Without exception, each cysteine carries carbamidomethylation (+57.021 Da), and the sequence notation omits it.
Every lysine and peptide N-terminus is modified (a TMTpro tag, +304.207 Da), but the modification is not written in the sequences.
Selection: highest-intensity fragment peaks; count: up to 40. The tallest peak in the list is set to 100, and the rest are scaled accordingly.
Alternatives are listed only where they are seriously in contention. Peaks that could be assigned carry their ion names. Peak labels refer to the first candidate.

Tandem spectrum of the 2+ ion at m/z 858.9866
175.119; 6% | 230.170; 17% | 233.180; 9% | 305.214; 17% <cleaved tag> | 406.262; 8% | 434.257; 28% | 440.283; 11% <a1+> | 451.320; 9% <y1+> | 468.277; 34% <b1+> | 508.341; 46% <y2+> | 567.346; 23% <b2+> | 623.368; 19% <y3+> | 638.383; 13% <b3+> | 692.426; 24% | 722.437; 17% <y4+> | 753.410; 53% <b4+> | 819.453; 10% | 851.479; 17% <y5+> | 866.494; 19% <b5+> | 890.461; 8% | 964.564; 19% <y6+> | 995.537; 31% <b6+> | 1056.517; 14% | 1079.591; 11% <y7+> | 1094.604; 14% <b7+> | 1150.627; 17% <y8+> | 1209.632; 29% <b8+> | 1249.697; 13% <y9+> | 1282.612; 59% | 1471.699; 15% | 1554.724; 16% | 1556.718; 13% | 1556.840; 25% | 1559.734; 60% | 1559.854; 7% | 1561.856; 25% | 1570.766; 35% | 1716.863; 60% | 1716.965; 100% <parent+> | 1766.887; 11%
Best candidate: YVADIEVDGK (prob. 0.99)
Modified residues: only the fixed ones
Chemical formula: C65[13C]14H127N13[15N]4O24
Calculated monoisotopic mass: 1715.9591 Da
Precursor mass error: -0.3 ppm
Matched intensity: 53%
Bond coverage: 9 of 9
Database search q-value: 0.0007
Specificity: one end was not made by the enzyme
Stretches of unproven order: none

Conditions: Sample: Rattus norvegicus. Digested with trypsin. For these measurements the instrument was Q Exactive HF.